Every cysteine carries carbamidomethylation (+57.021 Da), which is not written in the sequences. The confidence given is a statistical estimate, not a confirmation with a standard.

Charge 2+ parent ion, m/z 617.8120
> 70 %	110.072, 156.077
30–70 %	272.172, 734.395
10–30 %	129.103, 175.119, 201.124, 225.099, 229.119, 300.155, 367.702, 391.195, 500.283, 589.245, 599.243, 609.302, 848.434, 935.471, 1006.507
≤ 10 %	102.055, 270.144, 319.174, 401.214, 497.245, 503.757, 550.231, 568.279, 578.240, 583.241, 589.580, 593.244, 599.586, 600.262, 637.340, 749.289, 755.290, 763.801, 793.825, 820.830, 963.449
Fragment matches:
y1: 175.119
y2: 272.172
y3: 401.214
y4: 500.283
y5: 637.340
y5++: 319.174
y6: 734.395
y6++: 367.702
y7: 848.434
y8: 935.471
y9: 1006.507
y9++: 503.757
y10++: 568.279
b2: 229.119
b3: 300.155
b9: 963.449
a2: 201.124
precursor-NH3++: 609.302
E immonium: 102.055
H immonium: 110.072
Assignment: VEASNPHVEPR
Match probability: 99%
Modified residues: none; Formula: C52H83N17O18; Theoretical neutral mass: 1233.6102 Da; Share of listed intensity explained: 62%; Backbone bonds with an ion: 10 of 10; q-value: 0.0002; Neutral mass: 1233.609 Da; Order not shown by the fragments: none

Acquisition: Digestion of the proteins employed trypsin. The experiment used Q Exactive HF-X as its mass spectrometer.